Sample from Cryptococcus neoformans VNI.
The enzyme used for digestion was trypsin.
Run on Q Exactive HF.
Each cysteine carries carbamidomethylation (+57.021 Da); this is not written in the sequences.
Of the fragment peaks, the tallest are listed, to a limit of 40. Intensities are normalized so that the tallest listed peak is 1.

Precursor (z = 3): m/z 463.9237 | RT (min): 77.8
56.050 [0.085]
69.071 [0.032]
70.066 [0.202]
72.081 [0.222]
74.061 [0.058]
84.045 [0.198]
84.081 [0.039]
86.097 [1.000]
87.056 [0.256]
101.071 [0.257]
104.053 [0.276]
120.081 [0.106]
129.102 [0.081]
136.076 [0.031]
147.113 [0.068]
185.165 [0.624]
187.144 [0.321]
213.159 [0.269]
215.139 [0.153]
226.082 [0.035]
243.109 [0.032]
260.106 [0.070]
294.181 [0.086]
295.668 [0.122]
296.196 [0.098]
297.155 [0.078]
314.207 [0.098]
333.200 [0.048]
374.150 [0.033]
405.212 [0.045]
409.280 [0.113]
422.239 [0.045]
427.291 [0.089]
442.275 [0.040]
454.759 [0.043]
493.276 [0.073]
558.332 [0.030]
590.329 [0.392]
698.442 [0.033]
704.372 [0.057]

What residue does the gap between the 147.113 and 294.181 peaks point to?
It works out to 147.068, which fits phenylalanine (F) (residue mass 147.068).

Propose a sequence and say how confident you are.
1. IVTIMQNPAQFK	0.99

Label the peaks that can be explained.
- 70.07: Imm-P
- 72.08: Imm-V
- 74.06: y1++
- 84.05: Imm-Q-NH3
- 84.08: Imm-K-NH3
- 86.10: Imm-L/I
- 87.06: Imm-N
- 101.07: Imm-Q
- 104.05: Imm-M
- 120.08: Imm-F
- 129.10: y1-H2O
- 147.11: y1
- 185.17: a2
- 187.14: TI-CO internal
- 213.16: b2
- 215.14: TI internal
- 243.11: QN internal
- 260.11: MQ internal
- 294.18: y2
- 295.67: y5++
- 296.20: b3-H2O
- 297.16: PAQ internal
- 314.21: b3
- 374.15: MQN internal
- 405.21: y3-NH3
- 409.28: b4-H2O
- 422.24: y3
- 427.29: b4
- 493.28: y4
- 558.33: b5
- 590.33: y5
- 704.37: y6

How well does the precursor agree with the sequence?
With a calculated m/z of 463.9235, the error comes to +0.5 ppm.

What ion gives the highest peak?
Peak m/z 86.097 -> Imm-L/I: the immonium ion of leucine or isoleucine.

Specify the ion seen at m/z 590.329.
The identity of the m/z 590.329 peak is y5: the last 5 residues (PAQFK), charge 1+.